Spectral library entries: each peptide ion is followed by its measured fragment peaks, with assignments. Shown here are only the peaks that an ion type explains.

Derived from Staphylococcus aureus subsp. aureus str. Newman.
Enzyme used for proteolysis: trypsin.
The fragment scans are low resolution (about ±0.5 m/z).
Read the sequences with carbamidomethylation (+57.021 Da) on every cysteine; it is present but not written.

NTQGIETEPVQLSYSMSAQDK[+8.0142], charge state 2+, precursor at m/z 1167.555
486.28	25	a5
687.38	5	y6
726.45	4	b7-18
774.53	12	y7
855.41	11	b8-18
873.42	4	b8
937.56	8	y8
1024.50	17	y9
1052.71	5	b10-17
1137.70	13	y10
1247.71	5	y11-18
1248.65	5	y11-17
1265.67	19	y11
1292.80	4	b12-18
1310.90	10	b12
1461.84	100	y13
1542.83	4	b14-18
1590.88	9	y14
1692.01	16	y15
1820.98	12	y16
Match probability: 99%

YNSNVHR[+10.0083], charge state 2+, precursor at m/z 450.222
185.11	5	y1
250.17	3	a2
278.12	7	b2
322.23	5	y2
441.01	100	prec-18(2+)
535.36	4	y4
578.34	3	b5
622.43	16	y5
715.48	4	b6
716.62	2	b6 13C
736.52	3	y6
Match probability: 95%